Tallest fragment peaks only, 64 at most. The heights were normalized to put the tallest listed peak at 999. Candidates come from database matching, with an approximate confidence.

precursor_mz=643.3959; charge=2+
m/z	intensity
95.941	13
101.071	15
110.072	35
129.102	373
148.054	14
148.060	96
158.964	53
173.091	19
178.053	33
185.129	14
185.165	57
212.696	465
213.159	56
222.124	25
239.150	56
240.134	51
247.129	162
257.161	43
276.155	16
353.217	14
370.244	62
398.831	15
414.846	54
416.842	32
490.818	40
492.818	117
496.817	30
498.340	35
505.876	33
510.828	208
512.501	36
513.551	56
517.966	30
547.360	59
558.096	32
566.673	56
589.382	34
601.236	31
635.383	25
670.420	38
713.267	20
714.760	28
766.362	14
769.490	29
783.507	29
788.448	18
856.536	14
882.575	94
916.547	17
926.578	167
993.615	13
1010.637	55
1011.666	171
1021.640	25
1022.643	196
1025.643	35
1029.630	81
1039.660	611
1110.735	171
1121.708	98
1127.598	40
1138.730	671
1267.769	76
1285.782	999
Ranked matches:
1. KQIKKQTALVE, high
Calculated monoisotopic mass: 1284.7765 Da; Bonds covered: 6 of 10; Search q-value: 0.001; Protein match: Albumin (ALB, P02769); Protein's organism: Bos taurus; Observed mass: 1284.777 Da; Order taken from the database: K1-Q2, K5-A8
What each peak is: 101.071 = imm Q, 148.060 = y1, 239.150 = b2-H2O, 240.134 = b2-NH3, 247.129 = y2, 257.161 = b2, 353.217 = b3-NH3, 370.244 = b3, 498.340 = b4, 788.448 = y7, 916.547 = y8, 926.578 = b8, 1011.666 = a9, 1022.643 = b9-NH3, 1029.630 = y9, 1039.660 = b9, 1110.735 = a10, 1121.708 = b10-NH3, 1138.730 = b10, 1285.782 = prec

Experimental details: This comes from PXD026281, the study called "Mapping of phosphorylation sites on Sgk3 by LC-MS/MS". The material is from Homo sapiens. Affinity- and ion-exchange-purified Sgk3 was reduced, alkylated with iodoacetamide, digested with GluC in urea/ammonium bicarbonate, and desalted on C18 stagetips. Nano-LC on a C18 column with a 60 min gradient, then data-dependent HCD on a Q Exactive HF or HF-X. Digested with Glu-C. Fragment peaks have been charge-reduced to 1+ wherever their charge could be determined.